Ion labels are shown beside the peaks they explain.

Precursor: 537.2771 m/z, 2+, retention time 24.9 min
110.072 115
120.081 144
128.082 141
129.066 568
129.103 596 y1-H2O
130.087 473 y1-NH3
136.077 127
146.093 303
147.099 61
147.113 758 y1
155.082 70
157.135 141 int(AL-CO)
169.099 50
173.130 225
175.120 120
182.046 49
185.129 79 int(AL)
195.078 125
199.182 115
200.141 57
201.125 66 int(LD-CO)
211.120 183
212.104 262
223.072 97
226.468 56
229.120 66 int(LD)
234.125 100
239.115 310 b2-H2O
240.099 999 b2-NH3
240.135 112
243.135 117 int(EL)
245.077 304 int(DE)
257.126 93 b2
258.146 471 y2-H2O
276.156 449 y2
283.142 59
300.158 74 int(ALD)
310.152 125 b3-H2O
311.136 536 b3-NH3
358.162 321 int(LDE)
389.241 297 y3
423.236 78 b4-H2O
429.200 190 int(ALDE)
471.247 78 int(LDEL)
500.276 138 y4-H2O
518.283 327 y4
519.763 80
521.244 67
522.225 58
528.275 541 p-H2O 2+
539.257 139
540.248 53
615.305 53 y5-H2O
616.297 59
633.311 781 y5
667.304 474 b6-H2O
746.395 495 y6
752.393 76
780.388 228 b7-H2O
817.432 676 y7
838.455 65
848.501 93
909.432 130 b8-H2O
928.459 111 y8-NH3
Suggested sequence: QQALDELEK
Assignment confidence: 0.99
Competing matches: none in contention
Calculated mass: 1072.5401 Da
Matched intensity: 73%
Bond coverage: 7 of 8
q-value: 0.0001

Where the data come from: Protease used: trypsin. Fragmentation used: HCD.